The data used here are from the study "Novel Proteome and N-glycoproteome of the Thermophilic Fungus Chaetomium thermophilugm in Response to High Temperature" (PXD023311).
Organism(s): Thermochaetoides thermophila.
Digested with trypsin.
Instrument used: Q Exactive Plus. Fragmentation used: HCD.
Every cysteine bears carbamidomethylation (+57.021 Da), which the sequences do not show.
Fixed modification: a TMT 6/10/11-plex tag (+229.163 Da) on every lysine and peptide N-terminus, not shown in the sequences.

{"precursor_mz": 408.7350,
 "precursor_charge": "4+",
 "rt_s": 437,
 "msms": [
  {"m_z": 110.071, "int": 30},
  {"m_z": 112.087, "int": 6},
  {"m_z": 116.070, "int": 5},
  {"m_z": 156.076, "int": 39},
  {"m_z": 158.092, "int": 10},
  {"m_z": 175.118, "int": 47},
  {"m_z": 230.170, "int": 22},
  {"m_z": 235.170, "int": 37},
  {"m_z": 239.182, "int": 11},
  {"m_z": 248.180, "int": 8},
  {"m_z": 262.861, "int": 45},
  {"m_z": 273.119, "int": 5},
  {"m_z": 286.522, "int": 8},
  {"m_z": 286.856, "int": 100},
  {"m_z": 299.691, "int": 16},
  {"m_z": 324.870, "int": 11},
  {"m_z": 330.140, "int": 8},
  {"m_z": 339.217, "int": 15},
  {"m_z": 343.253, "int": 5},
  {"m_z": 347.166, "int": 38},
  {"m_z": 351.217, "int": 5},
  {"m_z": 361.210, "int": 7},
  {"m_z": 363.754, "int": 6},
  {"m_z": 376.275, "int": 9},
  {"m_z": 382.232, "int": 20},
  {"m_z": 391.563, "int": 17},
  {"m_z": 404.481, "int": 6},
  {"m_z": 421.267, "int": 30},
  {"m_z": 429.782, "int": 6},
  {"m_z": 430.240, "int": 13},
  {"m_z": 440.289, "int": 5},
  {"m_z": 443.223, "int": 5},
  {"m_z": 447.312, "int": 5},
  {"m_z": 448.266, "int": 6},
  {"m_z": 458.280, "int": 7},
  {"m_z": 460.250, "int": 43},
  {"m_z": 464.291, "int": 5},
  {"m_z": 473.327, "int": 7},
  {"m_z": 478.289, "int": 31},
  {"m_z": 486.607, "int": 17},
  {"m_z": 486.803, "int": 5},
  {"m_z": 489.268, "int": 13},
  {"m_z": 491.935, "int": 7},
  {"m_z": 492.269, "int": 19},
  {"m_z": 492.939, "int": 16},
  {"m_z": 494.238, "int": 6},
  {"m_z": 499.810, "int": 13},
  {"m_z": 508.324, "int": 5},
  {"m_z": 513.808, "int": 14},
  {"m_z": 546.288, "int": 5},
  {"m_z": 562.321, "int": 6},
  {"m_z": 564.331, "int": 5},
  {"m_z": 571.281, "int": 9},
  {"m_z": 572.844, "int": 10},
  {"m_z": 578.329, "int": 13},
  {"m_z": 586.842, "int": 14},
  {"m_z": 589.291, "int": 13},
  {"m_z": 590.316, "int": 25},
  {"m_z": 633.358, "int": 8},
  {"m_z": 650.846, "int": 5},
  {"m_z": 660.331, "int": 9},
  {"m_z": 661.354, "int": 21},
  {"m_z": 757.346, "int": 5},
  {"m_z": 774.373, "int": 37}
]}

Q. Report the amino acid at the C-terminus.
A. Arginine (R).

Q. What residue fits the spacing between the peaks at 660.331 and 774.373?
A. The residue matching the gap of 114.042 is asparagine (N), residue mass 114.043.

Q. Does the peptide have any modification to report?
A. No modifications to list.

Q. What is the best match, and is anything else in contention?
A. RKDNAELGDR
How sure: confident, 99%
Not ruled out: n/a

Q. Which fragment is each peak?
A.
175.118  y1
347.166  y3
460.250  y4
589.291  y5
660.331  y6
774.373  y7
429.782  b3(2+)
286.856  b3(3+)
486.803  b4(2+)
324.870  b4(3+)
586.842  b6(2+)
391.563  b6(3+)
448.266  b8(3+)
486.607  b9(3+)
158.092  y1-NH3
273.119  y2-NH3
330.140  y3-NH3
443.223  y4-NH3
571.281  y5-H2O
757.346  y7-NH3
363.754  b2-NH3(2+)
421.267  b3-NH3(2+)
478.289  b4-NH3(2+)
513.808  b5-NH3(2+)
578.329  b6-NH3(2+)
404.481  precursor-NH3(4+)
112.087  imm R-NH3
230.170  cleaved tag

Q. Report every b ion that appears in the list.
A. b3, b4, b6, b8 and b9.

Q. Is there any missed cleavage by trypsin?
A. Missed cleavages: 2; C-terminal to R1 and K2.

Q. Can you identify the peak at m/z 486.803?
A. mz=486.803; ion=b4(2+); description=the first 4 residues (RKDN), charge 2+

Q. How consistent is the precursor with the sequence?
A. Calculated m/z 408.7362 implies an error of -2.9 ppm.